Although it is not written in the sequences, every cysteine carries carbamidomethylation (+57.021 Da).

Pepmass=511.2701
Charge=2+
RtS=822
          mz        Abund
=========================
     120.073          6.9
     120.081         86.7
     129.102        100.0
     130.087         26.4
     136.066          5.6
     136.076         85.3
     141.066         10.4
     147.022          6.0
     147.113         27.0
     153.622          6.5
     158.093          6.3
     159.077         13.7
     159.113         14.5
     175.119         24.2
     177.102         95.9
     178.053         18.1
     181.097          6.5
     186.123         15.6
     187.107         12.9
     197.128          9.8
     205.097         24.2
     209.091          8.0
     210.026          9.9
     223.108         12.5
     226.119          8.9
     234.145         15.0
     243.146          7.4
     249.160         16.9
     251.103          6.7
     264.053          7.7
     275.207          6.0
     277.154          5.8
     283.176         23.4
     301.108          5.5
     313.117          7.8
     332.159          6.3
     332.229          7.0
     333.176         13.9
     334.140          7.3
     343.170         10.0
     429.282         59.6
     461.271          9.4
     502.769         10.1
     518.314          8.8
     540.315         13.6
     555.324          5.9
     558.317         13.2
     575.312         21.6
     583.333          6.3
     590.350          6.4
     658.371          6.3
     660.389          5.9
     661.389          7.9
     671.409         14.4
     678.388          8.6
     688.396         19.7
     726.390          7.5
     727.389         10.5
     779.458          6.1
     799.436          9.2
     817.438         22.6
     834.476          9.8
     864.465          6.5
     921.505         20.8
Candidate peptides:
1. GFEINKGEK	0.99
PTMs: none
Formula: C45H72N12O15
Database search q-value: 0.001
Precursor neutral mass: 1020.526 Da
Ions assigned: 120.081 imm(F); 129.102 y_1-H2O; 130.087 y_1-NH3; 147.113 y_1; 177.102 a_2; 205.097 b_2; 333.176 y_3; 334.140 b_3; 461.271 y_4; 575.312 y_5; 688.396 y_6; 799.436 y_7-H2O; 817.438 y_7

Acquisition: A chain-elongating enrichment culture dominated by Clostridium kluyveri was grown in batch bioreactors with ethanol as the only substrate (or with added acetate or butyrate) to test whether the catabolic stoichiometry shifts, for example to direct ethanol-to-hexanoate conversion. Whole-cell shotgun proteomics compared biomass from the inoculum with samples taken at the start of later metabolic phases of the ethanol-only batch, each injected in technical replicate. Experimental condition: organism: Clostridium kluyveri-dominated enrichment culture; material: cell pellet; medium: mineral medium. Proteins were subjected to digestion with trypsin. Setup: Q Exactive, HCD.